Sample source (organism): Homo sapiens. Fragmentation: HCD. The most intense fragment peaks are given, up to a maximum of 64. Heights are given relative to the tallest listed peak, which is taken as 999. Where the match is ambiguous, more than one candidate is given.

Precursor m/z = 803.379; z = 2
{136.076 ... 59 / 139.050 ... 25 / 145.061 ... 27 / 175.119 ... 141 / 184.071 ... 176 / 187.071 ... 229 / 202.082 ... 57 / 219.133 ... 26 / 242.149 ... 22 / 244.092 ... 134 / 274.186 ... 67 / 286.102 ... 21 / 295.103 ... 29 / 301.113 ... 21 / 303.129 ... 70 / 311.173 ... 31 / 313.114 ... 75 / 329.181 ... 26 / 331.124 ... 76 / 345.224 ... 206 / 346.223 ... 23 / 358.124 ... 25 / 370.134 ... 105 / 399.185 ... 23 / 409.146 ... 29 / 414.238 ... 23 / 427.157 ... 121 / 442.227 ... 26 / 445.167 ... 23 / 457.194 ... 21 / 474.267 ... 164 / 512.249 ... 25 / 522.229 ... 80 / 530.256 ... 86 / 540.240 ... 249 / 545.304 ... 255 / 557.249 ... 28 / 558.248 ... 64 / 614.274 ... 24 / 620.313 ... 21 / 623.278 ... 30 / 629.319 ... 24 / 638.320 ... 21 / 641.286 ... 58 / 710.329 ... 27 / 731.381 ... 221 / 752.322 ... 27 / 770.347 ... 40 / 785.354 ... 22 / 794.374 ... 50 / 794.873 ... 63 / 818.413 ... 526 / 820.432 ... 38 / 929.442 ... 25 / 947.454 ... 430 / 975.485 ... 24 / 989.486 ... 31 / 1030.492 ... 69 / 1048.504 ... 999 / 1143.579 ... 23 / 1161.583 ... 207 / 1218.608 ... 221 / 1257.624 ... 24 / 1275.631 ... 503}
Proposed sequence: GSGEGGLTESWAEAVR
Estimated confidence: 0.99
PTMs: none; Chemical formula: C67H104N20O26; Bond coverage: 14 of 15; Observed mass: 1604.743 Da; Order taken from the database: G1-S2
Labelled peaks: 145.061 -> b2; 175.119 -> y1; 184.071 -> b3-H2O; 187.071 -> internal GE; 202.082 -> b3; 244.092 -> internal GEG; 274.186 -> y2; 301.113 -> internal GEGG; 303.129 -> a4; 313.114 -> b4-H2O; 329.181 -> internal GGLT; 331.124 -> b4; 345.224 -> y3; 370.134 -> b5-H2O; 427.157 -> b6-H2O; 445.167 -> b6; 474.267 -> y4; 530.256 -> a7; 540.240 -> b7-H2O; 545.304 -> y5; 558.248 -> b7; 629.319 -> y12-H2O++; 638.320 -> y12++; 641.286 -> b8-H2O; 731.381 -> y6; 794.374 -> precursor-H2O++; 794.873 -> precursor-H2O++ isotope; 818.413 -> y7; 929.442 -> y8-H2O; 947.454 -> y8; 1030.492 -> y9-H2O; 1048.504 -> y9; 1143.579 -> y10-H2O; 1161.583 -> y10; 1218.608 -> y11; 1257.624 -> y12-H2O; 1275.631 -> y12